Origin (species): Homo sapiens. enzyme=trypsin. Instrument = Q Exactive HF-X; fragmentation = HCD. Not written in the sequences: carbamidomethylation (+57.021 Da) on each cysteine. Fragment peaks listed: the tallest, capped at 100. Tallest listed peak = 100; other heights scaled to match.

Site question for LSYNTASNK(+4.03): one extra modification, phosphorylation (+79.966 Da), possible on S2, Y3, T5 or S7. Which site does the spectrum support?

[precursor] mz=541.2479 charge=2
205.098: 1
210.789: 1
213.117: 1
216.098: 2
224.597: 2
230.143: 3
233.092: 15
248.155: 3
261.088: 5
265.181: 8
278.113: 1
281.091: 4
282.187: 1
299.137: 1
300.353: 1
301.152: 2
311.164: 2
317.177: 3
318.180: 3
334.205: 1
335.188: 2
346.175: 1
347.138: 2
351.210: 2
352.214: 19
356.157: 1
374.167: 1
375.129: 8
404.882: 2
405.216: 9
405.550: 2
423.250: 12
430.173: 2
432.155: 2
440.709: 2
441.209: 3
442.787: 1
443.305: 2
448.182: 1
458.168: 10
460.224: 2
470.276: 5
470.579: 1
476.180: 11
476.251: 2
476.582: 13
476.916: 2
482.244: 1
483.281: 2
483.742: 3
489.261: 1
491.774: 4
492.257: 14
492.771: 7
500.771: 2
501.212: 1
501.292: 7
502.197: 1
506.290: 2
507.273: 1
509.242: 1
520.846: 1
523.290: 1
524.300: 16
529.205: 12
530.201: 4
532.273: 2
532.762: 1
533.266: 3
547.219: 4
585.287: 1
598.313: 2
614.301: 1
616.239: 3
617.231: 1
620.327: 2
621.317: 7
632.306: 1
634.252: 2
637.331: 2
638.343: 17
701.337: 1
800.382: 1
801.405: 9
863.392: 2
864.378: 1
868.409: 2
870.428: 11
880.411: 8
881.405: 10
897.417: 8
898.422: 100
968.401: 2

The peptide is LS(+79.97)YNTASNK(+4.03), with the modification on S2. The ions b2 at 281.091 and y7 at 801.405 fit S2 and not Y3. y5 at 524.300, y6 at 638.343 and y7 at 801.405: consistent with S2, not with T5. y3 at 352.214, y5 at 524.300 and y6 at 638.343 can be explained by S2 but not by S7.

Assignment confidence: very strong
Peak identities: 265.181 is y2 | 352.214 is y3 | 423.250 is y4 | 524.300 is y5 | 638.343 is y6 | 801.405 is y7 | 968.401 is y8 | 281.091 is b2 | 248.155 is y2-NH3 | 334.205 is y3-H2O | 335.188 is y3-NH3 | 506.290 is y5-H2O | 507.273 is y5-NH3 | 620.327 is y6-H2O | 621.317 is y6-NH3 | 311.164 is y6-NH3++ | 870.428 is y8-H3PO4 | 346.175 is b3-H3PO4 | 460.224 is b4-H3PO4 | 632.306 is b6-H3PO4 | 492.257 is prec-H3PO4++ | 374.167 is internal NTAS